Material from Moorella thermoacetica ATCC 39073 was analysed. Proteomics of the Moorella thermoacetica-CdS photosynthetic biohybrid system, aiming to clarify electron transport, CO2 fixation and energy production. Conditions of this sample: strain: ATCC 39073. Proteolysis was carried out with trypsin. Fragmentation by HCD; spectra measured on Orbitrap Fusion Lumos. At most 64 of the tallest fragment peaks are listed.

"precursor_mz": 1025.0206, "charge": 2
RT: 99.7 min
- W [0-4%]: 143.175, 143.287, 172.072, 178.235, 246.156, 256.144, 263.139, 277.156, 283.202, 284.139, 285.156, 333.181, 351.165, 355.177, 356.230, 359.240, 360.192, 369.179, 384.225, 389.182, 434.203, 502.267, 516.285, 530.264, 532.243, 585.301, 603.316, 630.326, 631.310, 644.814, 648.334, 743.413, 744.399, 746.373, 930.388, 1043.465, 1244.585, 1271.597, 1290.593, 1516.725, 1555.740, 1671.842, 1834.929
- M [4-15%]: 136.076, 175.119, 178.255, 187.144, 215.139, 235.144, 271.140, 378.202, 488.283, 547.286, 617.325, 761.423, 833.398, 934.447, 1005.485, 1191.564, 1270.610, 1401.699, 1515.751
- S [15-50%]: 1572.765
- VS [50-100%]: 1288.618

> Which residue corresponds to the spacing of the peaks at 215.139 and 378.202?
Observed difference: 163.063. Matching residue: tyrosine (Y). Residue mass: 163.063.

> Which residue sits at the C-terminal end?
Arginine, R.

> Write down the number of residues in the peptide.
Length: 18 residues.

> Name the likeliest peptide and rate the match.
TLYVGNLPWATSEEELAR
Probability correct: 0.99

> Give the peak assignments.
| m/z | ion |
|---|---|
| 175.119 | y1 |
| 246.156 | y2 |
| 359.240 | y3 |
| 488.283 | y4 |
| 617.325 | y5 |
| 746.373 | y6 |
| 833.398 | y7 |
| 934.447 | y8 |
| 1005.485 | y9 |
| 1191.564 | y10 |
| 1288.618 | y11 |
| 644.814 | y11^2+ |
| 1401.699 | y12 |
| 1515.751 | y13 |
| 1572.765 | y14 |
| 1671.842 | y15 |
| 215.139 | b2 |
| 378.202 | b3 |
| 648.334 | b6 |
| 761.423 | b7 |
| 1270.610 | y11-H2O |
| 1271.597 | y11-NH3 |
| 1555.740 | y14-NH3 |
| 360.192 | b3-H2O |
| 516.285 | b5-H2O |
| 630.326 | b6-H2O |
| 631.310 | b6-NH3 |
| 743.413 | b7-H2O |
| 744.399 | b7-NH3 |
| 187.144 | a2 |
| 172.072 | int(GN) |
| 235.144 | int(YV-CO) |
| 256.144 | int(PW-CO) |
| 263.139 | int(YV) |
| 271.140 | int(VGN) |
| 277.156 | int(LY) |
| 284.139 | int(PW) |
| 285.156 | int(GNL) |
| 355.177 | int(PWA) |
| 384.225 | int(VGNL) |
| 434.203 | int(YVGN) |
| 136.076 | immonium Y |

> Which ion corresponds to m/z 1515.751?
m/z 1515.751 is identified as y13, representing the last 13 residues (NLPWATSEEELAR), charge 1+.

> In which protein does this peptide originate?
RNA-binding region RNP-1 (Moth_0565, Q2RKZ4), residues 3 to 20 (shared; other genes: 2).